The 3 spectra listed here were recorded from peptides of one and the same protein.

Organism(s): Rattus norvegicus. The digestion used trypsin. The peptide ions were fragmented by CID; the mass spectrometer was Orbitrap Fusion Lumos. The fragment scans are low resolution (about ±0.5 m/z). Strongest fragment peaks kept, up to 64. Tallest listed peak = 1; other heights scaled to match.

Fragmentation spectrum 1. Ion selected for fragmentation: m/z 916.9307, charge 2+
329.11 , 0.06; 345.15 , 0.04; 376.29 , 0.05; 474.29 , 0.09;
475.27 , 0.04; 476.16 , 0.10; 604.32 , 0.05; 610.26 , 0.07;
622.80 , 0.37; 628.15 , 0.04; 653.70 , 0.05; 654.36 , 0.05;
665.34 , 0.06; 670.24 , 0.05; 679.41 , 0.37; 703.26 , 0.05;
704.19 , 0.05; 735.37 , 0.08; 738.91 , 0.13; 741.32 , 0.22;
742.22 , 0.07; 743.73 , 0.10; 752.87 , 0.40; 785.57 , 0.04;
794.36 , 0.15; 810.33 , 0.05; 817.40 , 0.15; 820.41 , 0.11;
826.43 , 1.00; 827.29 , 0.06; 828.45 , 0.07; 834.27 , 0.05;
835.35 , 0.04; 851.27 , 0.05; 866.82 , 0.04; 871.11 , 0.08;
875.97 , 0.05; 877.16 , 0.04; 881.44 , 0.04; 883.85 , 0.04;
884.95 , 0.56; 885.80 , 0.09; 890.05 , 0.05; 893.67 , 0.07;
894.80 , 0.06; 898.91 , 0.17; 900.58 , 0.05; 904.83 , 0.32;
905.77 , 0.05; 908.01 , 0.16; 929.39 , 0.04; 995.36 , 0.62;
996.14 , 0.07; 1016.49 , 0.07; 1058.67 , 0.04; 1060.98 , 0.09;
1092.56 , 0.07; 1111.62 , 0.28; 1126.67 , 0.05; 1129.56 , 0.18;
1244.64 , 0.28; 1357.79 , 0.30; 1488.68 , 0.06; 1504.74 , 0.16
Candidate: (tmt)-DGTTHSTSLDLFM(ox)Y
How sure: 99%
Ion assignments: 329.11 = y2 | 345.15 = b1 | 476.16 = y3 | 604.32 = b4 | 622.80 = b10^2+ | 679.41 = b11^2+ | 741.32 = b5 | 742.22 = b5 13C | 752.87 = b12^2+ | 810.33 = b6-18 | 817.40 = y6 | 826.43 = b13^2+ | 828.45 = b6 | 908.01 = precursor-18^2+ | 929.39 = b7 | 1016.49 = b8 | 1092.56 = y9 | 1111.62 = b9-18 | 1129.56 = b9 | 1244.64 = b10 | 1357.79 = b11 | 1488.68 = y13 | 1504.74 = b12

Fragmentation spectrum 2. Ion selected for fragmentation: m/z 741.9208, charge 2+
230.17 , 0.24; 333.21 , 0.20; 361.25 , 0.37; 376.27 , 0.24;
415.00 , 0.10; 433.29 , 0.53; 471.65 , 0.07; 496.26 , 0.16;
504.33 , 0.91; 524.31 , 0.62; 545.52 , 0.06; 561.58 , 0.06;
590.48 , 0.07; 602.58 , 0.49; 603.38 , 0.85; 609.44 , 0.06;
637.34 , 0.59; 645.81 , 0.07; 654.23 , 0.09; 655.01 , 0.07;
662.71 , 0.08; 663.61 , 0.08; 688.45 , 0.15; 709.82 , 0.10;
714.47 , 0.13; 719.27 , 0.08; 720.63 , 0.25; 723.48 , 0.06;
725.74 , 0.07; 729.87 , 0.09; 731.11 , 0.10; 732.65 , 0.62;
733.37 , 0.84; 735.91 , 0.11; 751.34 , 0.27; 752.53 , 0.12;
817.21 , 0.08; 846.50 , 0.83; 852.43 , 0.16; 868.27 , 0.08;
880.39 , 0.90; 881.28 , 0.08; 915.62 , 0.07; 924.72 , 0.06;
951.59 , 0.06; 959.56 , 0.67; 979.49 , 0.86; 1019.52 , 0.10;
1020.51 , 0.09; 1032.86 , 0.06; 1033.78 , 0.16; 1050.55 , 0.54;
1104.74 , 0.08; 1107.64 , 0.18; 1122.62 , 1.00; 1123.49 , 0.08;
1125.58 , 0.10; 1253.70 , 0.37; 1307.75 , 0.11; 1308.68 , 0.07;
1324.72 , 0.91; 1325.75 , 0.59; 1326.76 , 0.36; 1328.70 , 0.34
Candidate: (tmt)-MYLNEVAGK(tmt)
How sure: 99%
Ion assignments: 333.21 = a1 | 361.25 = b1 | 376.27 = y1 | 433.29 = y2 | 496.26 = a2 | 504.33 = y3 | 524.31 = b2 | 603.38 = y4 | 609.44 = a3 | 637.34 = b3 | 714.47 = y5-18 | 723.48 = a4 | 751.34 = b4 | 752.53 = b4 13C | 846.50 = y6 | 852.43 = a5 | 880.39 = b5 | 881.28 = b5 13C | 951.59 = a6 | 959.56 = y7 | 979.49 = b6 | 1050.55 = b7 | 1104.74 = y8-18 | 1107.64 = b8 | 1122.62 = y8 | 1123.49 = y8 13C

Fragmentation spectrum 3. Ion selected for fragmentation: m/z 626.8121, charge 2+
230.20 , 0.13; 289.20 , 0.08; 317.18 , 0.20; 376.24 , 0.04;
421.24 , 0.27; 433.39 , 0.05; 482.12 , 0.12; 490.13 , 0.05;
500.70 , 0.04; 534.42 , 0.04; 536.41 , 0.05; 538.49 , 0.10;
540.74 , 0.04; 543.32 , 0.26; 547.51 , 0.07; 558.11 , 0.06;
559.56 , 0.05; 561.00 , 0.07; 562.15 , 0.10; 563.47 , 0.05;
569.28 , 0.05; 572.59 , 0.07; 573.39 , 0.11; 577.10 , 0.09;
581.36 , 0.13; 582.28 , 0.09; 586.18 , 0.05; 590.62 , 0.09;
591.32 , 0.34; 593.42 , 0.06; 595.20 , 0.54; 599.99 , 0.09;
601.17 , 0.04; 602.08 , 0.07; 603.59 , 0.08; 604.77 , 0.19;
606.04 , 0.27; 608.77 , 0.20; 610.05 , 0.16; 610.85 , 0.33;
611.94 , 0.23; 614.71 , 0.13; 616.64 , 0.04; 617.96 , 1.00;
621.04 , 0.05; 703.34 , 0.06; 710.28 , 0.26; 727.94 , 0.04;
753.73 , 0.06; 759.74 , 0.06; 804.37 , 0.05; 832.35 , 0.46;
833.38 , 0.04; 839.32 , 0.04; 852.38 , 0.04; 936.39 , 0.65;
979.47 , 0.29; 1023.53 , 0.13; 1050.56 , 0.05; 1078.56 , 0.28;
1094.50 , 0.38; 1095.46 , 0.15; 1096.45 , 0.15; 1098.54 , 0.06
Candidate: (tmt)-SPEC(cam)EFVR
How sure: 99%
Ion assignments: 289.20 = a1 | 317.18 = b1 | 421.24 = y3 | 543.32 = b3 | 617.96 = precursor-18^2+ | 703.34 = b4 | 710.28 = y5 | 804.37 = a5 | 832.35 = b5 | 833.38 = b5 13C | 839.32 = y6 | 936.39 = y7 | 979.47 = b6 | 1050.56 = a7 | 1078.56 = b7

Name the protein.
Argininosuccinate synthase (Ass1, P09034).

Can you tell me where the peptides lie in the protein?
DGTTHSTSLDLFMY (240-253), MYLNEVAGK (252-260), SPECEFVR (328-335).

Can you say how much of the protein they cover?
The peptides cover 29 of the 412 residues, i.e. 7%.